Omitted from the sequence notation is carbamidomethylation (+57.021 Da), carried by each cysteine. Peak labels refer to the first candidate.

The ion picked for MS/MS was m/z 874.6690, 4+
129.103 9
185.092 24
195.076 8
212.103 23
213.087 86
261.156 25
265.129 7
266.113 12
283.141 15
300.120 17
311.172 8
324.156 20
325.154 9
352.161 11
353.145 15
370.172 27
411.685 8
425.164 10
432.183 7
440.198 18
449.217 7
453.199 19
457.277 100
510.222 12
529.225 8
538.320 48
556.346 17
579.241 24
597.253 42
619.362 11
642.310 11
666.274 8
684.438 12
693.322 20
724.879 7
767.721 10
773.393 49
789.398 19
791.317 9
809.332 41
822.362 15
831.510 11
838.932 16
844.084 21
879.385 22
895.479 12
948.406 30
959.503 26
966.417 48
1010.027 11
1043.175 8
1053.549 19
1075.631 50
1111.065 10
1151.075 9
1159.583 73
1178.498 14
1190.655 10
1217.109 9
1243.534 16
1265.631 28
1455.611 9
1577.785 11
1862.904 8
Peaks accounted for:
261.156	y2
457.277	y4
556.346	y5
684.438	y6
831.510	y7
1075.631	y9
538.320	y9++
1190.655	y10
724.879	y12++
1577.785	y13
789.398	y13++
838.932	y14++
895.479	y15++
959.503	y17++
1010.027	y18++
1053.549	y19++
1111.065	y20++
1159.583	y21++
773.393	y21+++
1265.631	y23++
844.084	y23+++
212.103	b2
283.141	b3
370.172	b4
693.322	b7
822.362	b8
879.385	b9
966.417	b10
1178.498	b12
129.103	y1-H2O
1151.075	y21-NH3++
195.076	b2-NH3
265.129	b3-H2O
266.113	b3-NH3
352.161	b4-H2O
353.145	b4-NH3
449.217	b5-H2O
948.406	b10-H2O
185.092	SP internal
213.087	PD internal
300.120	SPD internal
311.172	PVN internal
324.156	PPE internal
453.199	PPEE internal
510.222	PPEEG internal
529.225	PDSTGA internal
597.253	PPEEGS internal
619.362	PFFKV internal
Proposed peptide: NPASPPEEGSPDPDSTGALVEEEDPFFKVPVNK - strong
Formula: C154H231N37O56; Monoisotopic mass: 3494.6365 Da; Error: +3.0 ppm; Backbone bonds with an ion: 23 of 32; Protein match: Pigment epithelium-derived factor (SERPINF1, P36955); Protein's organism: Homo sapiens; Order not fixed by the main ion series: N1-P2, P5-E7, P11-D12, G17-A18, P25-F26, P30-V31, N32-K33

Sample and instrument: The origin of the sample is Homo sapiens. Acquired with HCD fragmentation.